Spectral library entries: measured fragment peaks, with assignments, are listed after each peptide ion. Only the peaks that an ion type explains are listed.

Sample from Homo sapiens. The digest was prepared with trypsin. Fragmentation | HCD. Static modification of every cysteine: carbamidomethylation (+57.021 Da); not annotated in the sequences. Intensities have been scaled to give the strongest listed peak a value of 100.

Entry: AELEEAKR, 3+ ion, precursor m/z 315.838
173.092; 56.9 = a2
175.119; 33.9 = y1
187.630; 9.9 = y3++
200.140; 2.4 = internal AK
201.087; 19.6 = b2
215.139; 57.2 = internal EL-CO
225.125; 10.4 = internal EL-H2O
241.081; 2.3 = internal EE-H2O
243.136; 22.8 = internal EL
252.151; 2.6 = y4++
259.093; 3.2 = internal EE
303.216; 13.8 = y2
307.667; 43.6 = y5-H2O++
373.214; 49.0 = y6++
374.253; 36.1 = y3
428.730; 46.9 = y7-H2O++
437.736; 2.8 = y7++
485.284; 8.0 = y4-H2O
503.294; 100.0 = y4
614.326; 12.6 = y5-H2O
632.337; 81.4 = y5
745.421; 2.6 = y6
P(correct): 0.99

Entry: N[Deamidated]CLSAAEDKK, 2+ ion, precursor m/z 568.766
129.102; 38.4 = y1-H2O
130.086; 9.3 = y1-NH3
133.043; 4.8 = imm. C(cam)
143.081; 2.5 = internal AA
147.113; 13.9 = y1
159.076; 19.7 = internal SA
201.087; 4.3 = internal AE
201.123; 4.0 = internal LS
230.113; 5.8 = internal SAA
244.129; 15.5 = internal DK
246.127; 12.0 = internal CL-CO
248.070; 55.4 = a2
257.197; 6.8 = y2-H2O
259.038; 2.8 = b2-NH3
274.121; 4.2 = internal CL
275.208; 38.8 = y2
276.065; 97.1 = b2
316.114; 5.8 = internal AED
355.161; 3.3 = internal EDK-H2O
359.155; 6.4 = internal SAAE
361.154; 4.4 = a3
372.223; 3.7 = y3-H2O
373.171; 3.8 = internal EDK
387.151; 5.5 = internal AAED
389.148; 4.5 = b3
390.234; 19.4 = y3
444.209; 2.6 = internal AEDK
458.169; 4.9 = b4-H2O
501.265; 4.3 = y4-H2O
511.254; 4.1 = y9++
519.276; 9.6 = y4
590.314; 21.9 = y5
661.351; 30.3 = y6
730.372; 6.0 = y7-H2O
748.383; 100.0 = y7
843.455; 6.6 = y8-H2O
861.467; 57.5 = y8
1021.500; 3.1 = y9
P(correct): 0.99

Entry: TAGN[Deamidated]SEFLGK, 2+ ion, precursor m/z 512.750
101.071; 22.1 = internal AG-CO
102.056; 6.9 = imm. E
120.081; 17.4 = imm. F
129.066; 5.8 = internal AG
129.103; 30.5 = y1-H2O
130.087; 10.0 = y1-NH3
145.097; 100.0 = a2
147.113; 22.3 = y1
173.092; 46.8 = b2
186.124; 6.3 = y2-H2O
204.134; 11.3 = y2
230.114; 4.2 = b3
244.092; 3.9 = internal AGN[Deamidated]
317.220; 9.2 = y3
464.289; 7.2 = y4
593.334; 3.4 = y5
680.362; 10.9 = y6
795.390; 11.3 = y7
852.411; 63.6 = y8
923.447; 8.9 = y9
P(correct): 0.99